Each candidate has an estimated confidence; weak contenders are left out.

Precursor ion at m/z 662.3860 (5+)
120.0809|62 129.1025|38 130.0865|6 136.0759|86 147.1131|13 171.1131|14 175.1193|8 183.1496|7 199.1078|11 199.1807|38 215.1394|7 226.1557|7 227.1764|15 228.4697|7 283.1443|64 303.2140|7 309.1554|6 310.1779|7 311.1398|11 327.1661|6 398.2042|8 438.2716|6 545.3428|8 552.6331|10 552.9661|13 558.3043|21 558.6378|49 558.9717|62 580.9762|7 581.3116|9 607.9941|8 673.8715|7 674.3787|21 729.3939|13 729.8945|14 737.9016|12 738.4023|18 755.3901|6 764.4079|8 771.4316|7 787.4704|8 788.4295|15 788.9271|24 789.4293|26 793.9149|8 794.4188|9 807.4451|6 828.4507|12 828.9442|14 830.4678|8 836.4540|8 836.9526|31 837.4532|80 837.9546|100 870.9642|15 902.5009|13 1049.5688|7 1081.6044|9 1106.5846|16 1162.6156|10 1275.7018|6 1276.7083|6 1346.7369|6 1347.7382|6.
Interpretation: ILEGGPILPKKPPVKPPTEPIGFDLEIEKR
Confidence: probable, 90%
Other possibilities: nothing close
Elemental formula: C155H255N37O42; Bond coverage: 11 of 29; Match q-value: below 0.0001; Protein: Targeting protein for Xklp2 (TPX2, Q9ULW0); Order taken from the database: E3-K11, P12-K15, P16-I21, I27-E28
Peak assignments:
120.08 → imm(F)
175.12 → y1
199.18 → a2
227.18 → b2
303.21 → y2
545.34 → y4
580.98 → y15 3+
581.31 → y15 3+ isotope
674.38 → y5
787.47 → y6
870.96 → y15 2+
902.50 → y7
1049.57 → y8
1081.60 → y19 2+
1106.58 → y9

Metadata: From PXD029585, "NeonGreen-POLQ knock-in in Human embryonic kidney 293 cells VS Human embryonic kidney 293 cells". The sample was taken from Homo sapiens. Conditions of this sample: strain: HEK-293T; material: nuclear extract; extract: mNeonGreen-Trap immunoprecipitation. Digestion protease: trypsin. The instrument in this experiment was Orbitrap Exploris 480; ions were fragmented by HCD.